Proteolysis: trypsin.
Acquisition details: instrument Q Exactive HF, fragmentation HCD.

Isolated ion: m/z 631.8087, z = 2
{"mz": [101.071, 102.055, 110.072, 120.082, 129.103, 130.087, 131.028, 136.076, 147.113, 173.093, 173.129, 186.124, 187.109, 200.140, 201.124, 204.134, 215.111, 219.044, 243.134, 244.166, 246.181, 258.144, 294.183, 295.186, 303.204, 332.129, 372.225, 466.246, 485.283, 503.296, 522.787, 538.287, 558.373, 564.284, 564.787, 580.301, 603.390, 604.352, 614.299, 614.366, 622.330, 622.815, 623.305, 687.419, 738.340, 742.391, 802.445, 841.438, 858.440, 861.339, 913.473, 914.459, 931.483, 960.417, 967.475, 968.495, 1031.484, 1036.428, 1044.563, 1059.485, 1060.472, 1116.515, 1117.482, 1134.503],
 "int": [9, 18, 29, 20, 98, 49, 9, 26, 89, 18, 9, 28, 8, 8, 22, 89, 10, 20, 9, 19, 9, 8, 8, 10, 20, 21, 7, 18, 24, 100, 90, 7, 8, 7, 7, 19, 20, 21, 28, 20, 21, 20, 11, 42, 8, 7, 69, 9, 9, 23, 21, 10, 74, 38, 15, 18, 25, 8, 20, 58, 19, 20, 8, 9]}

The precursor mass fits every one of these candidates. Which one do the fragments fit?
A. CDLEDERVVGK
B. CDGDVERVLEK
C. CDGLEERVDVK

Answer: A
Matched b and y ions per candidate: 17 for A, 6 for B and 7 for C.

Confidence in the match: very high
Fragment ions: y1-H2O+ (129.103), y9++ (522.787), y2+ (204.134), y1+ (147.113), y8+ (931.483), y7+ (802.445), b9+ (1059.485), y1-NH3+ (130.087), y6+ (687.419), b8+ (960.417), y2-H2O+ (186.124), a9+ (1031.484), b7+ (861.339), y8-H2O+ (913.473), b3+ (332.129), y9+ (1044.563), b2+ (219.044), b10+ (1116.515), y3+ (303.204), y10++ (580.301), E immonium (102.055), y8++ (466.246), prec-NH3++ (623.305), y8-NH3+ (914.459), int. LE (243.134), y5+ (558.373), y2-NH3+ (187.109)